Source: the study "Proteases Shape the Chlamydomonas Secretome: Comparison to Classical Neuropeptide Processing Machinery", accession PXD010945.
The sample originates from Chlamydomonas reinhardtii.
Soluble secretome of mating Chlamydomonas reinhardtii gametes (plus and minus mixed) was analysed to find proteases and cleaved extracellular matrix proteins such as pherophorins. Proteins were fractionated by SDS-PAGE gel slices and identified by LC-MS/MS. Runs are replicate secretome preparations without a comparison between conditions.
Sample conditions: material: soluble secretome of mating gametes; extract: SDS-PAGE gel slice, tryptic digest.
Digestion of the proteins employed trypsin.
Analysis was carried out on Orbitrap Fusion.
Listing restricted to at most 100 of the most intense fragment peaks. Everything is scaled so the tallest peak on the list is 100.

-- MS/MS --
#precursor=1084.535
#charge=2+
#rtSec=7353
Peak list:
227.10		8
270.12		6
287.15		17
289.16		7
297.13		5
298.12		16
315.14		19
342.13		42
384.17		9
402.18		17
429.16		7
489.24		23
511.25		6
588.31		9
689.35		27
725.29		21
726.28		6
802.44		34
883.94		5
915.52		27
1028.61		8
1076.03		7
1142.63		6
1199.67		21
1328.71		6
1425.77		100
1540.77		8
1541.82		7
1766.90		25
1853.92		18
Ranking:
  QWSPEDPEGNIILTVAENR [near certain]
Modifications: none
Chemical formula: C94H146N26O33
Monoisotopic mass: 2167.0546 Da
Bonds covered: 13 of 18
Source protein: Aminotransferase class I/classII large domain-containing protein (CHLRE_06g306400v5, A0A2K3DRG3)
Protein's organism: Chlamydomonas reinhardtii
Observed mass: 2167.055 Da
Residues the ladder does not order: Q1-W2, P4-E5, G9-N10, A16-E17, N18-R19
Fragment matches: 227.10: int PE, 287.15: a2, 289.16: y2, 297.13: b2-H2O, 298.12: b2-NH3, 315.14: b2, 342.13: int PED, 384.17: b3-H2O, 402.18: b3, 429.16: int SPED, 489.24: y4, 511.25: int PEGNI, 588.31: y5, 689.35: y6, 725.29: b6-H2O, 726.28: b6-NH3, 802.44: y7, 883.94: y16^2, 915.52: y8, 1028.61: y9, 1076.03: precursor-NH3^2, 1199.67: y11, 1328.71: y12, 1425.77: y13, 1540.77: y14, 1766.90: y16, 1853.92: y17